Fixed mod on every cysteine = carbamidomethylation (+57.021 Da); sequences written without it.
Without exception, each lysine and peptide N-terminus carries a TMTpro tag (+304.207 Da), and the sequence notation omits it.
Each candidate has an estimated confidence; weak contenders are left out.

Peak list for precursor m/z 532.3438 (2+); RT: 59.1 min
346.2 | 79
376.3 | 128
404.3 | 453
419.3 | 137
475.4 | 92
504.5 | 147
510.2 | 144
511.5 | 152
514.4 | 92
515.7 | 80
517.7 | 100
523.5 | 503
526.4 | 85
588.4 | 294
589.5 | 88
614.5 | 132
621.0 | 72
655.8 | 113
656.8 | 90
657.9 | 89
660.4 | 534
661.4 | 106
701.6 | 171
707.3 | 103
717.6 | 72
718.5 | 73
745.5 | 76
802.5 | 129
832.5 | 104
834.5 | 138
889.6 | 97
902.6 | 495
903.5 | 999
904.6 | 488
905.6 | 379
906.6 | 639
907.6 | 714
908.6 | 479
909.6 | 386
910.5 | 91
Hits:
1) GLILTSR [65%]
Precursor neutral mass: 1062.673 Da
Explained peaks:
346.2: y3-NH3
475.4: b2
523.5: prec-H2O 2+
588.4: b3
701.6: b4
802.5: b5
889.6: b6

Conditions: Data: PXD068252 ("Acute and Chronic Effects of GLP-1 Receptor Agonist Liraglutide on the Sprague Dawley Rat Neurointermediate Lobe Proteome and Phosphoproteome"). Organism(s): Rattus norvegicus. Conditions of this sample: material: neurointermediate lobe of pituitary; strain: Sprague Dawley; fraction: 10. Proteins were digested with trypsin. MS instrument: Orbitrap Fusion Lumos | fragmentation: CID. Fragment masses are of low resolution, good to about 0.5 m/z.